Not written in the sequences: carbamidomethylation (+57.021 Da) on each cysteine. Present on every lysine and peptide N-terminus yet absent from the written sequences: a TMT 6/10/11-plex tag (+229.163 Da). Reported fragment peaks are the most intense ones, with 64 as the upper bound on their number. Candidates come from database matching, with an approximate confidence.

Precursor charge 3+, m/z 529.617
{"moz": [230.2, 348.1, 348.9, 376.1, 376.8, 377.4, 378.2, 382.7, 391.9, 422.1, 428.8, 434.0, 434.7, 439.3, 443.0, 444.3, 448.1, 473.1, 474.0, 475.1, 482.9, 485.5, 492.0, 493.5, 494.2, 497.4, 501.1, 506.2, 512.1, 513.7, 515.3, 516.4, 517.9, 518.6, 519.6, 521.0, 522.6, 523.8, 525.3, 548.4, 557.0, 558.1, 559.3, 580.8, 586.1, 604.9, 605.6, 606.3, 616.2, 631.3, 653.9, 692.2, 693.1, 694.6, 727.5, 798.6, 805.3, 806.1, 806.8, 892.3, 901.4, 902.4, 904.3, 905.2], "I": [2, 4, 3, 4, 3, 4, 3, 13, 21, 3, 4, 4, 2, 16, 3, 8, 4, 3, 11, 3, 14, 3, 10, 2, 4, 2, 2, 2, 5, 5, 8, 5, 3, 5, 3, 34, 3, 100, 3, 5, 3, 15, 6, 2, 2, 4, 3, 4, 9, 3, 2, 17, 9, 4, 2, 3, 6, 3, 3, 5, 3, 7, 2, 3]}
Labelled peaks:
- 474.0: y4
- 692.2: y6
- 805.3: y7
- 892.3: y8
- 515.3: y9^2
- 558.1: b3
- 391.9: b5^2
- 448.1: b6^2
- 492.0: b7^2
- 382.7: b5-18^2
- 439.3: b6-18^2
- 482.9: b7-18^2 or b7-17^2
- 523.8: parent-18^3
- 475.1: y4 isotope
- 559.3: b3 isotope
- 693.1: y6 isotope
- 806.1: y7 isotope
Peptide matches:
* SIQHSISMPAMR 95%
Modified residues: only the fixed ones
Theoretical neutral mass: 1585.8272 Da
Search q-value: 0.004
Order taken from the database: S1-Q3, P9-R12

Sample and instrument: Species in the dataset: Homo sapiens and Mus musculus. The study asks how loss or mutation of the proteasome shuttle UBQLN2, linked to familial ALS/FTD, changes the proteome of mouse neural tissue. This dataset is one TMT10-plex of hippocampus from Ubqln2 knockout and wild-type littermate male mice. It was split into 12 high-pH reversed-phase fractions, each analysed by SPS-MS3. The sample: material: hippocampus; tmt channels: Ubqln2 knockout and wild type littermates mixed; method: TMT10-plex SPS-MS3, Orbitrap Fusion; fraction: 11. Proteolytic enzyme: trypsin. Method used for fragmentation: CID. The fragment scans are low resolution (about ±0.5 m/z).